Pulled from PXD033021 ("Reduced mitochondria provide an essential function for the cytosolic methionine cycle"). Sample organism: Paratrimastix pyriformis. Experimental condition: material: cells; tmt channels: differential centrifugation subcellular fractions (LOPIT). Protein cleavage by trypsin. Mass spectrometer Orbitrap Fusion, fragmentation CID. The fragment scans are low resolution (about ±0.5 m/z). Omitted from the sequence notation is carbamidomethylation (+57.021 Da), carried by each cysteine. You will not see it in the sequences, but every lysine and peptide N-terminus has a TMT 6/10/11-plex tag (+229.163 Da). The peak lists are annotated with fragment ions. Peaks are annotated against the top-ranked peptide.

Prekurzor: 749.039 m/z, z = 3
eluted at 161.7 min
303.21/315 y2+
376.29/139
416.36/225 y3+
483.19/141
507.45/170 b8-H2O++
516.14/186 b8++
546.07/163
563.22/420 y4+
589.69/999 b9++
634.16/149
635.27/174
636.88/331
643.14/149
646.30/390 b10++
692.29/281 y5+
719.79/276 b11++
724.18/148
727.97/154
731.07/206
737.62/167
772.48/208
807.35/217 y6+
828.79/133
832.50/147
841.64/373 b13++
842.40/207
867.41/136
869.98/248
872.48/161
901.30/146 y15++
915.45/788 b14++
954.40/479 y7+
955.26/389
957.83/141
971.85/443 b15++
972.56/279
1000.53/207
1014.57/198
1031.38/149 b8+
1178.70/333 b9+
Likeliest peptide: QSLGESAEM(+15.99)IFDEFLQR - 0.99
PTMs: oxidation on M9
Theoretical neutral mass: 2244.0935 Da
Intensity explained: 59%
Backbone bonds with an ion: 9 of 16
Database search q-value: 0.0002
Protein: DNA-directed RNA polymerase III subunit RPC3 (PAPYR_3445, A0ABQ8URR7)
Neutral mass: 2244.095 Da